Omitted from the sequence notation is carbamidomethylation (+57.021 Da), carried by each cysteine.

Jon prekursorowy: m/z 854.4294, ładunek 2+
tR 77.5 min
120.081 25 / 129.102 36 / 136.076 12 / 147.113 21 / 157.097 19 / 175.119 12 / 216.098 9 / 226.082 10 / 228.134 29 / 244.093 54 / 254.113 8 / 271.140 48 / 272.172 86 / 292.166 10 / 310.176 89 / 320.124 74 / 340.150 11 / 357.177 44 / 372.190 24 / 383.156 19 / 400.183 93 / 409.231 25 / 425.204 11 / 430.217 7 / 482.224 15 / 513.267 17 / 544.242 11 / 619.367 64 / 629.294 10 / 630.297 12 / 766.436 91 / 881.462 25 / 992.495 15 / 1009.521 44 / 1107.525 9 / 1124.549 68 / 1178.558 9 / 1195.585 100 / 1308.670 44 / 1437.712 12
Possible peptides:
1. (carb)-LNELADQDFPLHPR, 99%
Modifications: carbamylation on the N-terminus | Calculated monoisotopic mass: 1706.8376 Da | Error: +3.9 ppm | Protein match: Tripartite motif-containing protein 2 (TRIM2, Q9C040) | Residues: 281-294 | Stretches of unproven order: P10-L11
Identified fragments: 120.081: imm(F), 129.102: a1, 157.097: b1, 175.119: y1, 216.098: int NE-CO, 226.082: int NE-H2O, 244.093: int NE, 254.113: b2-NH3, 271.140: b2, 272.172: y2, 357.177: int NEL, 372.190: a3, 383.156: b3-NH3, 400.183: b3, 409.231: y3, 513.267: b4, 619.367: y5, 766.436: y6, 881.462: y7, 992.495: y8-NH3, 1009.521: y8, 1107.525: y9-NH3, 1124.549: y9, 1178.558: y10-NH3, 1195.585: y10, 1308.670: y11, 1437.712: y12

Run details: The specimen is from Homo sapiens. Experimental condition: clinical group: histologically normal; time: adult; material: spinal cord; extract: basic reversed-phase peptide fractionation; method: basic reversed-phase fractionation, LTQ Orbitrap Elite; fraction: 11. The digestion used trypsin. The fragmentation method was HCD.